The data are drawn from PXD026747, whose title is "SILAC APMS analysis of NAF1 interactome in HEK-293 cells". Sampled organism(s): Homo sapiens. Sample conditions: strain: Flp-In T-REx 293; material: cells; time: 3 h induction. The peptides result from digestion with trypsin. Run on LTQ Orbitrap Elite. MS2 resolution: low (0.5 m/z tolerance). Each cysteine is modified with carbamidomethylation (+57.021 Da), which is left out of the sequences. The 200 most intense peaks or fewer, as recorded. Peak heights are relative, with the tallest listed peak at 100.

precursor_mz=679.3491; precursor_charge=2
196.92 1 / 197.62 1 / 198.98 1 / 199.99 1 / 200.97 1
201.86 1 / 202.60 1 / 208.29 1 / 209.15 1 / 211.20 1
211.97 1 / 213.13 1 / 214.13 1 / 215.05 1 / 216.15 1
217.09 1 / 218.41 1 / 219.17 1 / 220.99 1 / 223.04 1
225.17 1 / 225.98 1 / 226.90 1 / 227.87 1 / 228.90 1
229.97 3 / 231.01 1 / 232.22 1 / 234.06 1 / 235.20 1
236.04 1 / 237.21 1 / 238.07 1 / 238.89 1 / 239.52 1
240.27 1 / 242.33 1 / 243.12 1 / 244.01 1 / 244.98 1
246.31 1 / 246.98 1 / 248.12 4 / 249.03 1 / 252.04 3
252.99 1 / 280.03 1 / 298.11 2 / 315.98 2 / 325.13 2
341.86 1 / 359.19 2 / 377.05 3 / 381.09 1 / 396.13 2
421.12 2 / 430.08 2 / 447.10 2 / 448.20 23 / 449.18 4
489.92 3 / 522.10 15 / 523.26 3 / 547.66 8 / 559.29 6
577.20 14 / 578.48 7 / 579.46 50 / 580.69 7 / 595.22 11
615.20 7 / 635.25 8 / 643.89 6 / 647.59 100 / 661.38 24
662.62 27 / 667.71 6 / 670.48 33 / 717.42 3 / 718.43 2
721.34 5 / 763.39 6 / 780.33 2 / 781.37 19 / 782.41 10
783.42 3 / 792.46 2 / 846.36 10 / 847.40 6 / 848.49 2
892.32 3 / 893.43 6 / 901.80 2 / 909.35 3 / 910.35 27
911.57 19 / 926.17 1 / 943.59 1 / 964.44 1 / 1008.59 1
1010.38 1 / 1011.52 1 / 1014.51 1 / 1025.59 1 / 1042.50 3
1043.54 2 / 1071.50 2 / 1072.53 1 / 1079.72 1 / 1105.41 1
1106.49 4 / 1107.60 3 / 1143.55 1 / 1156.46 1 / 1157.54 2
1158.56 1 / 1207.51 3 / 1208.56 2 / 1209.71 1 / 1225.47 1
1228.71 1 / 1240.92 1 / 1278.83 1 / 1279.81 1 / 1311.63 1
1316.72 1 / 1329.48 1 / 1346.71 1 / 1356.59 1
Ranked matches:
1. AEDK[Label:2H(4)]EWM[Oxidation]PVTK[Label:2H(4)]: 0.99
Modified residues: a SILAC label on K4, oxidation on M7 and a SILAC label on K11
Formula: C59H84[2H]8N14O20S
Error: +0.1 ppm
Matched intensity: 41%
Cleavages seen: 7 of 10
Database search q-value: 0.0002
Source protein: Small ribosomal subunit protein uS5 (RPS2, P15880)
Position in protein: 55-65
Taxon: Homo sapiens
Assigned peaks: y2 at 252.04 | b3 at 315.98 | b4 or y4 at 448.20 | y8^2+ at 522.10 | b5-H2O at 559.29 | b5 at 577.20 | y9^2+ at 579.46 | y5 at 595.22 | y10^2+ at 643.89 | precursor-H2O^2+ at 670.48 | y6 at 781.37 | y6 isotope at 782.41 | b7 or y7 at 910.35 | y8 at 1042.50 | y8 isotope at 1043.54 | b9 at 1106.49 | b9 isotope at 1107.60 | y9 at 1157.54 | y9 isotope at 1158.56 | b10 at 1207.51 | b10 isotope at 1208.56